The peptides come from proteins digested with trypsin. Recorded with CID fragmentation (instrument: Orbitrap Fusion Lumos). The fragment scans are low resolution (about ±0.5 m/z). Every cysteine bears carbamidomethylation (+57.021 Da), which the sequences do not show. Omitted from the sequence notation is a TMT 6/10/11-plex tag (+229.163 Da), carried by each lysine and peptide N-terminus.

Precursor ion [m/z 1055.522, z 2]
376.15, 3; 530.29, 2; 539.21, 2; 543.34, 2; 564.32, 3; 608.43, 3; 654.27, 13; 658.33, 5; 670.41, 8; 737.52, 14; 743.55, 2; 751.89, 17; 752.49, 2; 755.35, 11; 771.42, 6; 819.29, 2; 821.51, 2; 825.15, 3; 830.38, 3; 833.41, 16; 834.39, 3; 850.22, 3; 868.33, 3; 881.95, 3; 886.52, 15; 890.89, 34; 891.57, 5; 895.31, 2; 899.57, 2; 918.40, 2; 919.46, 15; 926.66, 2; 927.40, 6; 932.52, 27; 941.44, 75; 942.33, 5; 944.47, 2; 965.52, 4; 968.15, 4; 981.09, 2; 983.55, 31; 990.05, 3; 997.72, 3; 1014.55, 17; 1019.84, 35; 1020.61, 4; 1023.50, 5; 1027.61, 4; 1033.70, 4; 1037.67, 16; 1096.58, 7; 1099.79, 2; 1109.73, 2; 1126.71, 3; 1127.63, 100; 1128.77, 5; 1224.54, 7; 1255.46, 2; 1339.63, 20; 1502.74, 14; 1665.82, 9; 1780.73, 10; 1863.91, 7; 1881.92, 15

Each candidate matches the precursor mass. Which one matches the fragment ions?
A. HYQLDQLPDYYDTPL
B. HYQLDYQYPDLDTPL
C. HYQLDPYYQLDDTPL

Answer: A
Matched b and y fragment ions: 22 for A, 14 for B and 15 for C.

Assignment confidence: 0.99
Explained peaks:
b2: 530.29
b7++: 564.32
y5: 608.43
b3: 658.33
b9++: 670.41
a4: 743.55
b10++: 751.89
b11++: 833.41
b5: 886.52
b12++: 890.89
b13-H2O++: 932.52
b13++: 941.44
y8-H2O: 965.52
y8: 983.55
b14++: 990.05
b6: 1014.55
y9: 1096.58
b7-H2O: 1109.73
b7: 1127.63
b7 iso1: 1128.77
y11: 1339.63
b10: 1502.74
b11: 1665.82
b12: 1780.73
b13-H2O: 1863.91
b13: 1881.92